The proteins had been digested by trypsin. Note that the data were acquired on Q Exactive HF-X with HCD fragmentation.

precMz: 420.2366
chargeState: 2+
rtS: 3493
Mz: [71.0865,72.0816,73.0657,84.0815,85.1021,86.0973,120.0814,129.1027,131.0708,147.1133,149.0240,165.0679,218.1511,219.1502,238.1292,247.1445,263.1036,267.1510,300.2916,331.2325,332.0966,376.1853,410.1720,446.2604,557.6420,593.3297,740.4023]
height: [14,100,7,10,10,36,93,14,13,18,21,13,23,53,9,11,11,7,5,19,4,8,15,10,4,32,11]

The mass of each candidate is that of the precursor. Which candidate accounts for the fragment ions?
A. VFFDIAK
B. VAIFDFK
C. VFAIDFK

Select A (VFFDIAK). In terms of matched b and y ions, the counts are 7 for A, 2 for B and 4 for C.

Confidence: 99%
Marked peaks: 72.0816 -> Imm-V; 84.0815 -> Imm-K-NH3; 86.0973 -> Imm-L/I; 120.0814 -> Imm-F; 129.1027 -> y1-H2O; 147.1133 -> y1; 218.1511 -> y2; 219.1502 -> a2; 247.1445 -> b2; 263.1036 -> internal-FD; 331.2325 -> y3; 376.1853 -> internal-FDI; 410.1720 -> internal-FFD; 446.2604 -> y4; 593.3297 -> y5; 740.4023 -> y6